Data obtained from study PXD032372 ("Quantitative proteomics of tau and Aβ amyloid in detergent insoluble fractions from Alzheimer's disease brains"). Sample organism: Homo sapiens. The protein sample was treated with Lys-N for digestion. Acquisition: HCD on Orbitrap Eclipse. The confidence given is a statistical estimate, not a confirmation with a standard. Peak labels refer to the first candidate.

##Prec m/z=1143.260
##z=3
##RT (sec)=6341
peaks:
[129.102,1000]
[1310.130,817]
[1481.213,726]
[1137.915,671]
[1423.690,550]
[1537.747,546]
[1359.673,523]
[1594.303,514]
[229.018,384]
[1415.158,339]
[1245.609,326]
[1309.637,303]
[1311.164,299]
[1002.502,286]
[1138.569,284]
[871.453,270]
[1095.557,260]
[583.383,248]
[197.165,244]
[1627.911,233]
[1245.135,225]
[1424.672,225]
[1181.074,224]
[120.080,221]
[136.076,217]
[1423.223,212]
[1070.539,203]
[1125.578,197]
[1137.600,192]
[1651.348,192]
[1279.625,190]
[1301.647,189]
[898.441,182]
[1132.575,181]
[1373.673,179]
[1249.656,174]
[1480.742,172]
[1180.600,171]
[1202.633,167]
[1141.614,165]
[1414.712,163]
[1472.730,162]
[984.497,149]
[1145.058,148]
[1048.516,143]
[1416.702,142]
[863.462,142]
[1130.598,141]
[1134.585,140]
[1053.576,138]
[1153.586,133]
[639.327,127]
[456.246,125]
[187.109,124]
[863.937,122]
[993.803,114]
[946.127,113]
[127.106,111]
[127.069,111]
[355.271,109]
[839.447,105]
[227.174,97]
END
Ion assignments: 1070.539 is y10, 871.453 is y15++, 1002.502 is y17++ +FD, 1145.058 is y20++ +VAD, 1180.600 is y21++ +A, 1309.637 is y23++ +EE, 355.271 is b3 +KIL, 583.383 is b5 +LD, 1137.600 is parent-NH3+++, 120.080 is imm. F, 1310.130 is y23++ isotope
Best hit: KILLDQVEEAVADFDEC(+57.02)IRLRPESALAQAQ
P(correct): 0.90
Calculated monoisotopic mass: 3426.7453 Da
Share of listed intensity explained: 19%
Bond coverage: 8 of 29
Source protein: Mitochondrial import receptor subunit TOM70 (TOMM70, O94826)
Position in protein: 411-440
Measured neutral mass: 3426.758 Da